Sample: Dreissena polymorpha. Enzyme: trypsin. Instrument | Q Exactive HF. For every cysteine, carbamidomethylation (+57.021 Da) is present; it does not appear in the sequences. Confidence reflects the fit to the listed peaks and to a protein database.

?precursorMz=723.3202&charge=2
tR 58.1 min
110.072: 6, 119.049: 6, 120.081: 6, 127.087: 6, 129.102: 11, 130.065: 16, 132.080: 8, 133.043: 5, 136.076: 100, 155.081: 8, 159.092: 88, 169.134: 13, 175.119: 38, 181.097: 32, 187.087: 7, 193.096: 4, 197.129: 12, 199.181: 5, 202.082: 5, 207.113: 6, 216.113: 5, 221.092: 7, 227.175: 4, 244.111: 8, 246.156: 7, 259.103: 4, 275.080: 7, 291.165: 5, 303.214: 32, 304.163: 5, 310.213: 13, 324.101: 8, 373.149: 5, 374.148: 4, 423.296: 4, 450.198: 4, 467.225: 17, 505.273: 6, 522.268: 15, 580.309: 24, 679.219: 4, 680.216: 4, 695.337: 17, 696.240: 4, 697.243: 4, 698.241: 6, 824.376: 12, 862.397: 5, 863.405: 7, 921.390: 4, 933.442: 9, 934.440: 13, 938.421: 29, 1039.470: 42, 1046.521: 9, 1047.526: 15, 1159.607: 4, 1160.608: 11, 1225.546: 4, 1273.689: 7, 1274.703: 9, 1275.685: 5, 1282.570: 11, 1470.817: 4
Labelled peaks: 175.119 y1 +R; 304.163 y2 +E; 467.225 y3 +Y; 580.309 y4 +I; 695.337 y5 +D; 824.376 y6 +E; 938.421 y7 +N; 1039.470 y8 +T; 1225.546 y9 +W; 1282.570 y10 +G; 221.092 b2 +YG; 450.198 y3-NH3; 921.390 y7-NH3; 193.096 a2; 136.076 Y immonium; 159.092 W immonium
First choice: YGWTNEDIYER
Chance of being right: 0.99
Monoisotopic mass: 1444.6259 Da
Mass error: -0.0 ppm
Backbone bonds with an ion: 10 of 10
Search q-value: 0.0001
Protein's organism: Dreissena polymorpha
Observed mass: 1444.626 Da
Order not fixed by the main ion series: none